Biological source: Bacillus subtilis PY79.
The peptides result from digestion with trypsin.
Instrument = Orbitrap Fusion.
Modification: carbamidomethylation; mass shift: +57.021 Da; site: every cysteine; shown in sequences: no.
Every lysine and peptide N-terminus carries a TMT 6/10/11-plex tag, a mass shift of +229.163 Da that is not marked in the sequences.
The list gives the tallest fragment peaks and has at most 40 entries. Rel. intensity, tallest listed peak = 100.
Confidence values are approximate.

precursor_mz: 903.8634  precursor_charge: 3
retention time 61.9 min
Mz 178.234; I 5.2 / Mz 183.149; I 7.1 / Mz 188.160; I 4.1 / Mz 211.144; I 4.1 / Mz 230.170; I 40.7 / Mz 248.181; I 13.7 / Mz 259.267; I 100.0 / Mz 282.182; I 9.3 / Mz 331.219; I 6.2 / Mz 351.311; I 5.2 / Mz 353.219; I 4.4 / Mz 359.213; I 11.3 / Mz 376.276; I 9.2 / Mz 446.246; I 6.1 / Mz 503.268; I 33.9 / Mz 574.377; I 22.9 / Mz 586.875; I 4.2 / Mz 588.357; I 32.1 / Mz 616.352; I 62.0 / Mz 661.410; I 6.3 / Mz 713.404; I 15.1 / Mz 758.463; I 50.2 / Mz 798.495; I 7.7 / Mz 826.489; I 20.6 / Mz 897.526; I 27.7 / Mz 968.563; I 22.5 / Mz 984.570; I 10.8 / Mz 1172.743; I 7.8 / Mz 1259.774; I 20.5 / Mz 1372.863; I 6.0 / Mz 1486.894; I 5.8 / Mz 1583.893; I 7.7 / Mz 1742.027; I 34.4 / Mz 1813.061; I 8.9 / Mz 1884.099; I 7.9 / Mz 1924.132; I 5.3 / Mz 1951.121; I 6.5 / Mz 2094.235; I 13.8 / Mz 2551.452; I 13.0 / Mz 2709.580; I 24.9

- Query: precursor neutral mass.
  Computed: 2708.568 Da. Method: (m/z − 1.00728) × 3.

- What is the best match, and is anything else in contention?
  ESGLPIAAPSANLSGKPSPTK [confident, 99%]

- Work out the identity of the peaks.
  int(LP-CO) at 183.149 | int(LP) at 211.144 | whole tag at 230.170 | int(PIA) at 282.182 | a1 at 331.219 | int(PIAA) at 353.219 | b1 at 359.213 | y1 at 376.276 | b2 at 446.246 | b3 at 503.268 | y3 at 574.377 | y7++ at 586.875 | a4 at 588.357 | b4 at 616.352 | y4 at 661.410 | b5 at 713.404 | y5 at 758.463 | a6 at 798.495 | b6 at 826.489 | b7 at 897.526 | b8 at 968.563 | y7 at 1172.743 | y8 at 1259.774 | y9 at 1372.863 | y10 at 1486.894 | y13 at 1742.027 | y14 at 1813.061 | y15 at 1884.099 | y17 at 2094.235 | precursor at 2709.580

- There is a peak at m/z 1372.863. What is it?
  The identity of the m/z 1372.863 peak is y9: the last 9 residues (LSGKPSPTK), charge 1+.

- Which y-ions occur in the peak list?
  y1, y3, y4, y5, y7, y8, y9, y10, y13, y14, y15 and y17.